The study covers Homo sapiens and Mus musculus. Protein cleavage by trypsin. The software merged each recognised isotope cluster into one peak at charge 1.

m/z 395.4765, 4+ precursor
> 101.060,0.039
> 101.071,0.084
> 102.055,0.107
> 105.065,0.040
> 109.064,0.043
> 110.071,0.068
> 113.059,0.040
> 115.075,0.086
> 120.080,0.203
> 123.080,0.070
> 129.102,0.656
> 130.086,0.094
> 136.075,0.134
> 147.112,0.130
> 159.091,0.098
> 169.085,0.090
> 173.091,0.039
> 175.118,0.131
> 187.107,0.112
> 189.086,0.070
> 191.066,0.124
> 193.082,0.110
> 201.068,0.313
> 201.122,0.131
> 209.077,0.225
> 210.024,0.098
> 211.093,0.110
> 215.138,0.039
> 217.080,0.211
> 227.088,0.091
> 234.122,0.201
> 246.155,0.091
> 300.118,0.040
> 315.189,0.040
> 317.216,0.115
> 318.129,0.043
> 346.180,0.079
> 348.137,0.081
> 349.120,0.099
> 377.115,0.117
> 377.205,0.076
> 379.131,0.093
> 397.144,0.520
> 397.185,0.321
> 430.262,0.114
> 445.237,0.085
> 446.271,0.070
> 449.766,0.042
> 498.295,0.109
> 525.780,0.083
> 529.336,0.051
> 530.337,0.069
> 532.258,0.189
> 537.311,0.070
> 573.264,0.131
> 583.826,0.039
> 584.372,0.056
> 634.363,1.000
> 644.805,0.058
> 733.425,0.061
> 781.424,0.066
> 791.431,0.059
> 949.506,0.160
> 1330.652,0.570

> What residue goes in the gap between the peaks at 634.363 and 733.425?
Difference 99.062, in line with valine (V) (residue mass 99.068).

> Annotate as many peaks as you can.
102.055 -> imm E; 120.080 -> imm F; 175.118 -> y1; 300.118 -> TSE-H2O internal; 318.129 -> TSE internal; 430.262 -> b4; 525.780 -> y9++; 529.336 -> b5; 537.311 -> y4; 634.363 -> y5; 733.425 -> y6; 949.506 -> y8

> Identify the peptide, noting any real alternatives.
SKITVTSEVPFSKR [near certain, 98%]

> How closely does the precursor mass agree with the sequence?
The calculated m/z is 395.4767, so the error is -0.5 ppm.

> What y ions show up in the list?
y1, y4, y5, y6, y8 and y9.

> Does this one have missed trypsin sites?
The missed-cleavage count is 2, with no cut after K2 and K13.

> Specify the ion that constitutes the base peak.
The ion at m/z 634.363 is y5, corresponding to the last 5 residues (PFSKR), charge 1+.